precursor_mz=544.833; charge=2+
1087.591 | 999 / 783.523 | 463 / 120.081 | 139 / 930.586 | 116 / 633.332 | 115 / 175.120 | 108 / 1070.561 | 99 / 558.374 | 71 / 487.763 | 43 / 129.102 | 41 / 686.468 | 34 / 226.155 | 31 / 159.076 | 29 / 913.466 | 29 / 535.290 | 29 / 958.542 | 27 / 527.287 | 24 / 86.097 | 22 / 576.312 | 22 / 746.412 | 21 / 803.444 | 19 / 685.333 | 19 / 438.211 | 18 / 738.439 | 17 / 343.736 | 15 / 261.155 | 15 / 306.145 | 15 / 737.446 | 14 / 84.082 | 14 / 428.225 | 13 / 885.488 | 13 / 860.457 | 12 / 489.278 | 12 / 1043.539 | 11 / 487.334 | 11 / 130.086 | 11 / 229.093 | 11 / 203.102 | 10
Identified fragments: 175.120 y1 +R, 487.334 y4 +AIK, 558.374 y5 +A, 686.468 y6 +K, 343.736 y6^2, 783.523 y7 +P, 930.586 y8 +F, 159.076 b2 +SA, 306.145 b3 +F, 84.082 imm. K-NH3, 86.097 imm. L/I, 120.081 imm. F
Ranking:
  SAFPKAAIKR (confidence 99%)
Mods: none; Molecular formula: C50H85N15O12; Bond coverage: 6 of 9; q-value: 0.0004; Organism: Homo sapiens; Observed mass: 1087.651 Da; Residues the ladder does not order: S1-A2, A7-K9

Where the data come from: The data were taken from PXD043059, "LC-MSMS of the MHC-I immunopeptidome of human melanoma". Source organism: Homo sapiens. Sample conditions: extract: MHC class I immunoprecipitated peptides. Enzyme field: none; sample not digested. The mass spectrometer used for acquisition was orbitrap.